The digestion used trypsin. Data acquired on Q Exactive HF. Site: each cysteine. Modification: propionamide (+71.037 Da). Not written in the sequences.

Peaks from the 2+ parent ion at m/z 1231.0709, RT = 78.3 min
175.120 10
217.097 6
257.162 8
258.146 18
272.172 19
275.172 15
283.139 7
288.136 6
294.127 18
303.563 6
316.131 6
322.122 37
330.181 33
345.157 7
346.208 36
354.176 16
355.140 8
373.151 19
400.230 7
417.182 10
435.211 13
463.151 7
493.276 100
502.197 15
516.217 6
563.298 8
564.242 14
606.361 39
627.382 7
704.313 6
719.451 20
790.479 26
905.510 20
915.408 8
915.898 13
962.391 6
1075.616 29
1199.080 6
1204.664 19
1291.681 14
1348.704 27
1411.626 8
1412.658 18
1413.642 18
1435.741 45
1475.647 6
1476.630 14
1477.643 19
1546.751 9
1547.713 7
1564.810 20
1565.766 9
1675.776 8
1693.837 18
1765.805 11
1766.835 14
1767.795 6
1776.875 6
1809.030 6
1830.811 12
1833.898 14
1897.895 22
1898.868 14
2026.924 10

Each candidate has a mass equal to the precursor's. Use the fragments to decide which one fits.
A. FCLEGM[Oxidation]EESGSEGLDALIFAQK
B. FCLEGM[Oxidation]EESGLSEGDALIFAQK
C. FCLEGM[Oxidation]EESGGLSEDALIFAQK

Option: A; peptide: FCLEGM[Oxidation]EESGSEGLDALIFAQK.

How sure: very strong
Peak identities: y2-H2O (257.16), y2-NH3 (258.15), y2 (275.17), internal CL (288.14), a2 (294.13), b2 (322.12), y3 (346.21), internal CLE (417.18), b3 (435.21), internal EGM[Oxidation]E (463.15), y4 (493.28), b4 (564.24), y5 (606.36), b6-CH4SO (704.31), y6 (719.45), y7 (790.48), y8 (905.51), b8-CH4SO (962.39), y10 (1075.62), y11 (1204.66), y12 (1291.68), y13 (1348.70), y14 (1435.74), y15-H2O (1546.75), y15 (1564.81), y16 (1693.84), y17-CH4SO (1776.88), y18-CH4SO (1833.90), y18 (1897.90), y19 (2026.92)